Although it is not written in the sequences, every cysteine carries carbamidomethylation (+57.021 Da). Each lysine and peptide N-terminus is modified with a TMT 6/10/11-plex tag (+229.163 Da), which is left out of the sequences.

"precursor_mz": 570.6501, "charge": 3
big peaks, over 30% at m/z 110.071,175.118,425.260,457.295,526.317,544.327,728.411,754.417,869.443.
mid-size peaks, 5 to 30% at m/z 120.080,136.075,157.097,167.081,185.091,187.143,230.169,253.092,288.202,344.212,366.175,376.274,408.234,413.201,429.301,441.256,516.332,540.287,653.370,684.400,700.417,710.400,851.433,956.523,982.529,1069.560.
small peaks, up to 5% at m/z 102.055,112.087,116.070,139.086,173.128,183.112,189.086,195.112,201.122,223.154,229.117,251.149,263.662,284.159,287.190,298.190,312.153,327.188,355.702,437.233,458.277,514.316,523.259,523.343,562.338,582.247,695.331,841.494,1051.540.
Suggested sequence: GGLSPSIDTLDHIR
Probability: 99%
Other possibilities: none
Modified residues: only the fixed ones; Formula: C71[13C]4H125N20[15N]O24; Share of listed intensity explained: 88%; Bond coverage: 13 of 13; Measured neutral mass: 1708.928 Da
Interpreted peaks: 544.33: b4, 425.26: y3, 110.07: Imm-H, 457.30: b3, 869.44: y7, 728.41: b6, 175.12: y1, 754.42: y6, 526.32: b4-H2O, 710.40: b6-H2O, 540.29: y4, 230.17: whole tag, 429.30: a3, 516.33: a4, 653.37: y5, 344.21: b2, 185.09: int. SP, 700.42: a6, 288.20: y2, 157.10: int. SP-CO, 167.08: int. SP-H2O, 1069.56: y9, 982.53: y8, 413.20: int. PSID, 253.09: int. DH, 851.43: y7-H2O, 366.18: int. LDH, 956.52: b8, 408.23: y3-NH3, 523.26: y4-NH3, 251.15: int. HI, 173.13: int. LS-CO, 201.12: int. LS, 229.12: int. ID, 1051.54: y9-H2O, 287.19: b1, 841.49: b7, 327.19: y5++, 223.15: int. HI-CO, 183.11: int. LS-H2O, 112.09: Imm-R-NH3

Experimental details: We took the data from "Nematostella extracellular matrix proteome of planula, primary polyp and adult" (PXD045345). This one is from Nematostella vectensis. Protein digestion was performed with trypsin. Note that the instrument was Q Exactive.